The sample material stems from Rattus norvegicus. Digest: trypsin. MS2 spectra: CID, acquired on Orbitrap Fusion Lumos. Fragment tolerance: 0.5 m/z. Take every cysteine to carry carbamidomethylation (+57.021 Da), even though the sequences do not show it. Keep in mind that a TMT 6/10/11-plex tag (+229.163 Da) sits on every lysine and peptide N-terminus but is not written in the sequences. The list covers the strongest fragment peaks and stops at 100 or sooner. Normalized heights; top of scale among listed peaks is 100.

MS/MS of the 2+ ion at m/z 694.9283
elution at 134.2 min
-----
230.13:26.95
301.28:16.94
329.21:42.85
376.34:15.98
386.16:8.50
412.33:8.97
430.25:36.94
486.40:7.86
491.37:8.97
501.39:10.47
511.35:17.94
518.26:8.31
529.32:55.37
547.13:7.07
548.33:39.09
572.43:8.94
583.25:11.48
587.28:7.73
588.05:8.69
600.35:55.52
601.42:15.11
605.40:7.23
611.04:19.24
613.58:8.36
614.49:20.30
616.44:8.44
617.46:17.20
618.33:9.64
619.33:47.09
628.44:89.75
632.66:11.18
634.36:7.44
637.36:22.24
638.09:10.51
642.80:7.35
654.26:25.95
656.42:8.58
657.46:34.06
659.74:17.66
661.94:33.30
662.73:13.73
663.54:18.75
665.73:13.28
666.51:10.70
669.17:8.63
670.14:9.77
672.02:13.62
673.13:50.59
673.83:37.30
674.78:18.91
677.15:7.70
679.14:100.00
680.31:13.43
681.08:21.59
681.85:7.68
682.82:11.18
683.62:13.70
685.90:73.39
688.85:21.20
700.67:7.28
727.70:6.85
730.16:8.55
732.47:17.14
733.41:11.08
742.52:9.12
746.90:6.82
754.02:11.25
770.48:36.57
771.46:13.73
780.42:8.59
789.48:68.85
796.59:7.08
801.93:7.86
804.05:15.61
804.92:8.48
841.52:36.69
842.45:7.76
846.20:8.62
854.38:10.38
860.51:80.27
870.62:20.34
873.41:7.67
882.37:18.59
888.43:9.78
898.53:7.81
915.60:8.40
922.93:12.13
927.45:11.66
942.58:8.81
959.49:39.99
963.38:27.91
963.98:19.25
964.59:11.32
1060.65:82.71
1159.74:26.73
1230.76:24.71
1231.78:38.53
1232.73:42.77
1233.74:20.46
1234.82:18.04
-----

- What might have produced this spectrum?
  VTVAGLAGKD
Probability correct: 99%
Next best: none

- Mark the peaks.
  491.37 y2+, 548.33 y3+, 619.33 y4+, 732.47 y5+, 789.48 y6+, 860.51 y7+, 959.49 y8+, 1060.65 y9+, 329.21 b1+, 430.25 b2+, 529.32 b3+, 600.35 b4+, 657.46 b5+, 770.48 b6+, 841.52 b7+, 898.53 b8+, 628.44 b9++, 412.33 b2-H2O+, 511.35 b3-H2O+, 301.28 a1+, 501.39 a3+, 572.43 a4+, 742.52 a6+, 685.90 prec-H2O++, 601.42 b4+ isotope

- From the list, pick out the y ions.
  y2, y3, y4, y5, y6, y7, y8 and y9.

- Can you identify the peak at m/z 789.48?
  m/z 789.48 is identified as y6+, representing the last 6 residues (GLAGKD), charge 1+.

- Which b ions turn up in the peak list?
  b1, b2, b3, b4, b5, b6, b7, b8 and b9.